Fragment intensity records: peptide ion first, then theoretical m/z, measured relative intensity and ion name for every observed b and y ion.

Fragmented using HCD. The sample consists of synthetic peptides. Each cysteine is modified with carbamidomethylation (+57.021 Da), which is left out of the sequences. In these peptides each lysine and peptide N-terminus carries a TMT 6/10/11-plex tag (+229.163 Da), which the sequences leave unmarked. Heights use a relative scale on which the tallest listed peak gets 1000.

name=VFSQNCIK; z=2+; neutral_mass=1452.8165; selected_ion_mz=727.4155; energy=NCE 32
#	m/z	Abund	Annotation
1	329.239	1000	b1
2	376.276	750	y1
3	1125.592	710	y7
4	476.307	450	b2
5	978.524	430	y6
6	763.433	330	y4
7	965.471	260	b6
8	489.360	250	y2
9	649.390	250	y3
10	563.339	220	b3
11	691.398	220	b4
12	805.441	200	b5
13	1078.555	190	b7
14	891.492	160	y5

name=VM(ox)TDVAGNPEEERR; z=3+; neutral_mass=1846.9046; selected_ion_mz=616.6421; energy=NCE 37
#	m/z	Abund	Annotation
1	578.789	1000	y10(2+)
2	166.114	630	y2(2+)
3	408.204	610	y6(2+)
4	815.401	530	y6
5	692.349	430	b4
6	175.119	390	y1
7	636.302	330	y11(2+)
8	329.239	210	b1
9	791.417	210	b5
10	230.635	200	y3(2+)
11	295.156	180	y4(2+)
12	589.305	160	y4
13	493.736	140	y8(2+)
14	529.255	140	y9(2+)
15	331.220	130	y2
16	465.225	110	y7(2+)
17	919.476	110	b7
18	1033.519	100	b8
19	686.826	90	y12(2+)
20	476.274	80	b2
21	986.465	80	y8
22	862.454	70	b6
23	460.263	60	y3
24	1057.502	60	y9
25	837.404	50	b13(2+)
26	718.348	40	y5
27	760.344	40	y13(2+)
28	577.322	30	b3
29	929.444	30	y7
30	1156.571	20	y10
31	359.678	10	y5(2+)
32	1517.699	10	b12

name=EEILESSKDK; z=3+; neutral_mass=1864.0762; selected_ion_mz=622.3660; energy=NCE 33
#	m/z	Abund	Annotation
1	745.411	1000	b9(2+)
2	376.276	770	y1
3	511.816	720	y5(2+)
4	753.943	370	y9(2+)
5	689.421	350	y8(2+)
6	488.255	310	b2
7	632.879	310	y7(2+)
8	359.213	250	b1
9	843.466	200	b5
10	601.339	190	b3
11	576.337	160	y6(2+)
12	687.898	150	b8(2+)
13	714.424	140	b4
14	468.300	130	y4(2+)
15	491.303	130	y2
16	424.784	60	y3(2+)

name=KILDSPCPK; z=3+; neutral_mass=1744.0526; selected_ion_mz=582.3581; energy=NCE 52
#	m/z	Abund	Annotation
1	473.328	1000	y2
2	464.815	560	b4(2+)
3	376.276	520	y1
4	294.218	450	b1(2+)
5	587.428	350	b1
6	350.760	180	b2(2+)
7	928.623	150	b4
8	407.302	120	b3(2+)
9	633.359	100	y3
10	700.512	100	b2
11	730.412	80	y4
12	817.444	40	y5
13	237.168	30	y2(2+)
14	508.331	30	b5(2+)
15	813.596	30	b3

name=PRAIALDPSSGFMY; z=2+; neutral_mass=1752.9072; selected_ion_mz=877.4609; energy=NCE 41
#	m/z	Abund	Annotation
1	483.800	1000	b7(2+)
2	966.593	500	b7
3	738.482	90	b5
4	182.081	80	y1
5	532.327	80	b8(2+)
6	575.843	80	b9(2+)
7	313.122	70	y2
8	647.869	70	b11(2+)
9	851.566	60	b6
10	619.359	30	b10(2+)
11	667.445	30	b4
12	1294.732	30	b11
13	554.361	20	b3

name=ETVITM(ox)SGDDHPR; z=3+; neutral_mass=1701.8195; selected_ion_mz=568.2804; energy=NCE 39
#	m/z	Abund	Annotation
1	559.329	1000	b3
2	409.231	430	y3
3	672.413	380	b4
4	460.260	360	b2
5	783.338	340	y7
6	272.172	320	y2
7	696.306	170	y6
8	175.119	150	y1
9	524.258	150	y4
10	773.461	110	b5
11	359.213	80	b1
12	639.284	70	y5
13	392.173	40	y7(2+)
14	930.373	40	y8
15	205.119	30	y3(2+)
16	348.657	30	y6(2+)
17	1031.421	30	y9
18	262.632	20	y4(2+)
19	516.214	20	y9(2+)
20	465.690	10	y8(2+)

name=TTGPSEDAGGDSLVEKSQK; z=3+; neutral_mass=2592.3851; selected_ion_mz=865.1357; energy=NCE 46
#	m/z	Abund	Annotation
1	331.218	1000	b1
2	489.287	830	b3
3	376.276	560	y1
4	432.266	480	b2
5	917.441	380	b7
6	591.366	260	y3
7	673.372	220	b5
8	802.414	140	b6
9	504.334	130	y2
10	1217.548	80	b11
11	988.478	50	b8
12	948.624	40	y4
13	1045.500	30	b9
14	1102.521	30	b10
15	1304.580	30	b12
16	539.337	20	y5(2+)

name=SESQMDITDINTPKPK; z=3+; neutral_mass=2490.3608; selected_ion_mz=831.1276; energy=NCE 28
#	m/z	Abund	Annotation
1	628.411	1000	y7(2+)
2	464.323	740	y4(2+)
3	927.639	450	y4
4	473.328	430	y2
5	907.403	370	b6
6	1236.562	340	b9
7	514.847	330	y5(2+)
8	792.990	320	y10(2+)
9	571.869	230	y6(2+)
10	1010.027	180	b14(2+)
11	446.245	150	b2
12	661.335	140	b4
13	736.448	110	y9(2+)
14	1020.487	110	b7
15	792.376	100	b5
16	1142.730	100	y6
17	1028.687	90	y5
18	685.924	80	y8(2+)
19	317.202	70	b1
20	850.503	70	y11(2+)
21	1023.569	70	y14(2+)
22	1349.646	60	b10
23	533.277	50	b3
24	916.024	50	y12(2+)
25	1121.535	50	b8
26	1463.689	50	b11
27	1564.736	50	b12
28	376.276	30	y1
29	980.053	30	y13(2+)
30	1088.090	30	y15(2+)
31	1370.841	20	y8
32	1471.888	20	y9
33	1255.814	10	y7

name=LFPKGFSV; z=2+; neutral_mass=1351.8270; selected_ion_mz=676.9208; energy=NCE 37
#	m/z	Abund	Annotation
1	343.254	1000	b1
2	863.519	820	y6
3	490.323	710	b2
4	1010.587	370	y7
5	574.865	280	b6(2+)
6	618.381	230	b7(2+)
7	472.820	160	b4(2+)
8	501.331	150	b5(2+)
9	766.466	70	y5
10	205.118	30	y2
11	432.263	30	y6(2+)
12	505.797	30	y7(2+)
13	587.375	20	b3

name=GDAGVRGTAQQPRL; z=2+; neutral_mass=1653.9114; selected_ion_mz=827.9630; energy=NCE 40
#	m/z	Abund	Annotation
1	627.357	1000	y12(2+)
2	402.219	615	b2
3	762.416	327	b13(2+)
4	870.479	327	y8
5	385.256	269	y3
6	635.839	250	b11(2+)
7	530.277	231	b4
8	473.256	135	b3
9	1142.612	135	b10
10	571.809	115	b10(2+)
11	629.346	115	b5
12	684.365	96	b12(2+)
13	1270.670	96	b11
14	287.192	77	b1
15	712.410	77	y6

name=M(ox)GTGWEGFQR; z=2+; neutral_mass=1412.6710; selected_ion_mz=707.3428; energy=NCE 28
#	m/z	Abund	Annotation
1	507.267	1000	y4
2	175.119	540	y1
3	907.418	420	b6
4	1037.480	380	y9
5	879.411	290	y7
6	377.206	270	b1
7	964.440	220	b7
8	778.376	160	b5
9	1239.567	120	b9
10	1111.508	110	b8
11	535.275	100	b3
12	636.310	100	y5
13	980.458	90	y8
14	592.296	80	b4
15	303.178	50	y2

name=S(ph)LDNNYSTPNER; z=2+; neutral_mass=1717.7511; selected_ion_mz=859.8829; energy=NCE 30
#	m/z	Abund	Annotation
1	515.257	1000	y4
2	1094.486	960	y9
3	175.119	740	y1
4	625.280	630	b3
5	397.169	520	b1
6	703.337	380	y6
7	616.305	330	y5
8	1322.597	330	y11
9	866.400	320	y7
10	1209.513	260	y10
11	980.443	200	y8
12	853.365	140	b5
13	304.162	120	y2
14	739.323	120	b4
15	1016.429	110	b6
16	418.204	50	y3
17	1103.461	50	b7
18	1204.508	40	b8
19	1415.604	40	b10
20	1544.647	30	b11
21	510.253	20	b2